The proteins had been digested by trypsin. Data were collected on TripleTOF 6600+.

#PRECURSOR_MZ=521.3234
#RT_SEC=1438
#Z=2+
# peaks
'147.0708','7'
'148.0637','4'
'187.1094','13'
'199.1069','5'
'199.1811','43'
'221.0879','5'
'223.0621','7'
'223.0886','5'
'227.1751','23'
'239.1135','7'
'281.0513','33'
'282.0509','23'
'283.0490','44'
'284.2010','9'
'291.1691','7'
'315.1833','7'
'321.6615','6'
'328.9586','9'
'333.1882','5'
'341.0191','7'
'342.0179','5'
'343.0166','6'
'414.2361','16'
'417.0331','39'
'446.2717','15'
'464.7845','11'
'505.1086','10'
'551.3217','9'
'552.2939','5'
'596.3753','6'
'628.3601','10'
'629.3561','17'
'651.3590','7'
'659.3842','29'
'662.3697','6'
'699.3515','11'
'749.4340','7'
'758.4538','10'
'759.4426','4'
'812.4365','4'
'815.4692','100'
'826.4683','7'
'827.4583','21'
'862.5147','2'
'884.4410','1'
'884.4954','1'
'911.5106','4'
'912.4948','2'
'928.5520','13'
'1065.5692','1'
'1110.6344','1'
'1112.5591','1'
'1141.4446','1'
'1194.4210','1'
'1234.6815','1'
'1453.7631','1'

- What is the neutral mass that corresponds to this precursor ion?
  1040.632 Da; that is (m/z − 1.00728) times 2.

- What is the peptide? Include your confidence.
    ILGVNVLGTR: 0.99

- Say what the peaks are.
  - a2+, 199.18
- b2+, 227.18
- b3+, 284.20
- y3-H2O+, 315.18
- y3+, 333.19
- y4+, 446.27
- y9++, 464.78
- b6+, 596.38
- y6+, 659.38
- y7+, 758.45
- y8+, 815.47
- y9+, 928.55

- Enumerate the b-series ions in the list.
  b2, b3 and b6.

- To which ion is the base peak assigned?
  At m/z 815.4692: y8+, corresponding to the last 8 residues (GVNVLGTR), charge 1+.

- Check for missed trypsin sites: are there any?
  There are none.

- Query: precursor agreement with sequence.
  The calculated m/z comes out at 521.3244, for an error of -1.9 ppm.